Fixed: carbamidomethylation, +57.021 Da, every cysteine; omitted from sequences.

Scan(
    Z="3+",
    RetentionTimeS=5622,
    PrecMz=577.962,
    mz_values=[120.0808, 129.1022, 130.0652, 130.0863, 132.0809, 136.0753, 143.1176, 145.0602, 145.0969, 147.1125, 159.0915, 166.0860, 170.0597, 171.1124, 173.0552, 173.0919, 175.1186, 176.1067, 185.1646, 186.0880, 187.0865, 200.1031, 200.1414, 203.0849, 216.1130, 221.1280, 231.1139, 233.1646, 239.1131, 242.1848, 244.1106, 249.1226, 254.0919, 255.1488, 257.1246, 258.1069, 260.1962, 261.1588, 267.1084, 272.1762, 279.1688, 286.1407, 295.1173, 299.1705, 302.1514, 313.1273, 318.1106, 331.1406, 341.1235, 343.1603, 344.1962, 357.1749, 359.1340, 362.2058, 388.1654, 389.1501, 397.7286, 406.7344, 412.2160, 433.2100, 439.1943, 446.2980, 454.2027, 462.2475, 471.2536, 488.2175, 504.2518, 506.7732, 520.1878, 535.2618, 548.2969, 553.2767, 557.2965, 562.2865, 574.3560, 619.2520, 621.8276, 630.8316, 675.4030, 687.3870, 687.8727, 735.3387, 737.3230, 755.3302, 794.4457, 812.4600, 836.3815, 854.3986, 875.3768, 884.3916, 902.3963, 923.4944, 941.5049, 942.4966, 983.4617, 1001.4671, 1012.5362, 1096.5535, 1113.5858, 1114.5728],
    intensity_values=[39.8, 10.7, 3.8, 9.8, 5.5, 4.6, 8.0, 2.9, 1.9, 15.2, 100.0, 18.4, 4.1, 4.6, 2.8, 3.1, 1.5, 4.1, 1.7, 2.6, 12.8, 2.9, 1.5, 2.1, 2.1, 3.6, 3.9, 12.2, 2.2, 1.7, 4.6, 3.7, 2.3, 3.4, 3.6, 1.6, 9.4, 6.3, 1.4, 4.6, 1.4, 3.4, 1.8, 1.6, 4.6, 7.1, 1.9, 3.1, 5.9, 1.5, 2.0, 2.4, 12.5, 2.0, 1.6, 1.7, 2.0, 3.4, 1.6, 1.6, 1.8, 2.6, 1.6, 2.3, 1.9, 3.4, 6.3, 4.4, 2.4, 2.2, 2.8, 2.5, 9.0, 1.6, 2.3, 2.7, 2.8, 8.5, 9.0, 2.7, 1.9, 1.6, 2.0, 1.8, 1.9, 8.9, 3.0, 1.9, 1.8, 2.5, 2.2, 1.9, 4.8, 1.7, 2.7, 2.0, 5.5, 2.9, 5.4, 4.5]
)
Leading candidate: DGWLFTAEHTQSVLK
Reliability: 99%
Elemental formula: C79H118N20O24
Observed mass: 1730.864 Da
Order not shown by the fragments: D1-G2, S12-V13
Peak identities: Imm-F (120.08) | y1-18 (129.10) | y1-17 (130.09) | a2 (145.06) | int(TA-28) (145.10) | y1 (147.11) | Imm-W (159.09) | b2 (173.06) | int(TA) (173.09) | int(FT-28) (221.13) | int(FT-18) (231.11) | int(LF-28) (233.16) | int(HT) (239.11) | y2-18 (242.18) | int(FT) (249.12) | y2 (260.20) | int(LF) (261.16) | int(EH) (267.11) | y5-17^2 (279.17) | a3 (331.14) | b3-18 (341.12) | int(LFT-18) (344.20) | b3 (359.13) | int(LFT) (362.21) | y7-18^2 (397.73) | y7^2 (406.73) | int(TAEH) (439.19) | y4 (446.30) | b4-18 (454.20) | y8-18^2 (462.25) | y8^2 (471.25) | y9^2 (506.77) | y10-18^2 (548.30) | y10^2 (557.30) | y5 (574.36) | y11-18^2 (621.83) | y11^2 (630.83) | y6 (675.40) | y7-18 (794.45) | y7 (812.46) | b8-18 (902.40) | y8-18 (923.49) | y8 (941.50) | y9 (1012.54) | y10-17 (1096.55) | y10 (1113.59)

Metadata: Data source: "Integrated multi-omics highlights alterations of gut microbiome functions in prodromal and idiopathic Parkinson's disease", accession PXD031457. Multi-omics study (metagenomics, metatranscriptomics, metabolomics and metaproteomics) of fecal microbiomes from people with Parkinson's disease, people with idiopathic REM sleep behaviour disorder (a prodrome of Parkinson's disease) and healthy controls. These runs are label-free metaproteomics of stool samples, aimed at functional differences of the gut microbiome between the groups. Protease: trypsin. Instrument: Q Exactive HF.